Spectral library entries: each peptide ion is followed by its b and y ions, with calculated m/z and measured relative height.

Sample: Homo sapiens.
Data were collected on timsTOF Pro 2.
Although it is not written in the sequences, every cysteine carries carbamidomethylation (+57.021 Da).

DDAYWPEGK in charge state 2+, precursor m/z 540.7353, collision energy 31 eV
231.0612|41 = b2
302.0983|16 = b3
333.1768|22 = y3
430.2296|100 = y4
465.1616|19 = b4
616.3090|50 = y5
651.2409|11 = b5
779.3723|16 = y6
850.4094|3 = y7
965.4363|15 = y8

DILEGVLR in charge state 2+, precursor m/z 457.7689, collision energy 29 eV
229.1183|20 = b2
288.2030|4 = y2
342.2024|13 = b3
444.2929|61 = y4
471.2449|12 = b4
573.3355|60 = y5
686.4196|100 = y6
799.5036|15 = y7

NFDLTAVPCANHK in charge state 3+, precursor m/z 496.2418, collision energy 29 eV
235.1295|6 = y4++
262.1186|8 = b2
284.1717|8 = y2
315.1448|8 = y5++
363.6712|18 = y6++
377.1456|6 = b3
398.2146|6 = y3
448.7240|4 = y8++
469.2518|10 = y4
490.2296|5 = b4
499.2478|9 = y9++
555.7899|6 = y10++
591.2773|6 = b5
613.3033|6 = y11++
629.2824|22 = y5
662.3144|8 = b6
686.8375|8 = y12++
726.3351|100 = y6
761.3828|4 = b7
825.4036|7 = y7
896.4407|6 = y8
997.4884|10 = y9

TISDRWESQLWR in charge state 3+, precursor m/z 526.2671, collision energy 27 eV
361.1983|30 = y2
573.2991|21 = b5
602.3409|13 = y4
638.3151|25 = y9++
681.8311|100 = y10++
689.3729|32 = y5
738.3731|49 = y11++
818.4155|7 = y6
975.4531|15 = b8

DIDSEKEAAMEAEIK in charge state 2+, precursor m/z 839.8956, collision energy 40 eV
431.1772|53 = b4
791.3968|59 = y7
862.4339|40 = y8
888.3945|100 = b8
959.4316|47 = b9
1119.5714|70 = y10
1450.6730|7 = y13